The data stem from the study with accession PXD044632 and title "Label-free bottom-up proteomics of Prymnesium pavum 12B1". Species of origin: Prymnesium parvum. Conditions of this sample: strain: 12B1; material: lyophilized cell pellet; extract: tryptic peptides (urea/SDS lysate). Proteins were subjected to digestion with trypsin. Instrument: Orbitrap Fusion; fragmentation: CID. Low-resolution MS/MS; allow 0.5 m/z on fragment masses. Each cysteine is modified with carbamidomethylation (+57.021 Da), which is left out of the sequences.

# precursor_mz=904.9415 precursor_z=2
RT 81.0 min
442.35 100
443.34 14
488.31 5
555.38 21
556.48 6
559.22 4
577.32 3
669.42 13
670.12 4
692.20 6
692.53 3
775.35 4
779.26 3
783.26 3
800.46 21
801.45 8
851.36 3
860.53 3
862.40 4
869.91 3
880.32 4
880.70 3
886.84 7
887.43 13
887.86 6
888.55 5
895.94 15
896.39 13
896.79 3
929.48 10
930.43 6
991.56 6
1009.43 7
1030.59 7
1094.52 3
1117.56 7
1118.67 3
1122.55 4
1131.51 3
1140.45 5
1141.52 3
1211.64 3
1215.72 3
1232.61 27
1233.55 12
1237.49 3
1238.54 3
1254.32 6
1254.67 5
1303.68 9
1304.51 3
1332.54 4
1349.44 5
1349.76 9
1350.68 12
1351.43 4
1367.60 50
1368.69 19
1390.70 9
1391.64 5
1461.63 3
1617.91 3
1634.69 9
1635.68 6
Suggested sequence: LYAASADSTEMNLPAVR (very high)
Matched intensity: 80%; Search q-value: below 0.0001; Protein: Dolichyl-diphosphooligosaccharide--protein glycosyltransferase subunit 1 (AB1Y20_012009, A0AB34IQ38); Order taken from the database: L1-A3, P14-V16
Peak identities: y(4)+ = 442.35, y(5)+ = 555.38, y(6)+ = 669.42, y(7)+ = 800.46, y(8)+ = 929.48, y(9)+ = 1030.59, y(10)+ = 1117.56, y(11)+ = 1232.61, y(12)+ = 1303.68, y(13)+ = 1390.70, y(14)+ = 1461.63, b(6)+ = 577.32, b(7)+ = 692.20, b(8)+ = 779.26, b(9)+ = 880.32, b(10)+ = 1009.43, b(11)+ = 1140.45, b(12)+ = 1254.67, b(13)+ = 1367.60, b(16)+ = 1634.69, b(5)-H2O+ = 488.31, b(9)-H2O+ = 862.40, b(10)-H2O+ = 991.56, b(11)-H2O+ = 1122.55, b(12)-NH3+ = 1237.49, b(13)-H2O+ = 1349.76, b(13)-NH3+ = 1350.68, parent-H2O++ = 895.94, y(4)+ iso1 = 443.34, y(5)+ iso1 = 556.48, y(7)+ iso1 = 801.45, y(8)+ iso1 = 930.43, y(10)+ iso1 = 1118.67, b(11)+ iso1 = 1141.52, y(11)+ iso1 = 1233.55, y(12)+ iso1 = 1304.51, b(13)+ iso1 = 1368.69, y(13)+ iso1 = 1391.64, b(16)+ iso1 = 1635.68